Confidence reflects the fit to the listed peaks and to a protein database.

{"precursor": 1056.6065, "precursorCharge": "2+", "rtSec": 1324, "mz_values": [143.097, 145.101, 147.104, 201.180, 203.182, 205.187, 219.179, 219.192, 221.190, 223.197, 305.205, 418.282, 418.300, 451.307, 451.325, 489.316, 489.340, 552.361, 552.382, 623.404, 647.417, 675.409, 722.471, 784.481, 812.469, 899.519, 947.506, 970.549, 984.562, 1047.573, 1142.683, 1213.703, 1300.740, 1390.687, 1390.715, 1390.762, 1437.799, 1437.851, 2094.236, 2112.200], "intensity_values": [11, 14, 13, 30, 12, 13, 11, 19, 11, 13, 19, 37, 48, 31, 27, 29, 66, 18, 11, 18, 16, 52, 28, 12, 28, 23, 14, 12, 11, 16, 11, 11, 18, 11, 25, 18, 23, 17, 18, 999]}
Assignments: 451.33 is y1 | 552.36 is y2 | 623.40 is y3 | 722.47 is y4 | 984.56 is y6 | 418.30 is b1 | 489.34 is b2 | 675.41 is b3 | 812.47 is b4 | 899.52 is b5 | 970.55 is b6 | 1390.72 is b10 | 647.42 is a3 | 784.48 is a4 | 1047.57 is precursor-18(2+)
Potential peptides:
1) [+304.2054]-LAWHSAGTFDVATK[+304.2054] (99%)
PTMs: an iTRAQ 8-plex tag on the N-terminus and an iTRAQ 8-plex tag on K14
Formula: C83[13C]14H150N24[15N]2O26
Mass error: +17.0 ppm
Intensity explained: 22%
Backbone bonds with an ion: 11 of 13
Observed mass: 2111.198 Da
Order taken from the database: G7-T8, F9-D10

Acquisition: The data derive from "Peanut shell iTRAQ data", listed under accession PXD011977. Species sampled: Arachis hypogaea. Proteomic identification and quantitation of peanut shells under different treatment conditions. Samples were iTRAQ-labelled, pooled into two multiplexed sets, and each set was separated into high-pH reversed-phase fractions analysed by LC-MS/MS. Experimental condition: run type: fraction series; material: shell; extract: high-pH reversed-phase peptide fraction; itraq channels: mixed treatment conditions. Digestion protease: trypsin. Acquisition was done on TripleTOF 5600.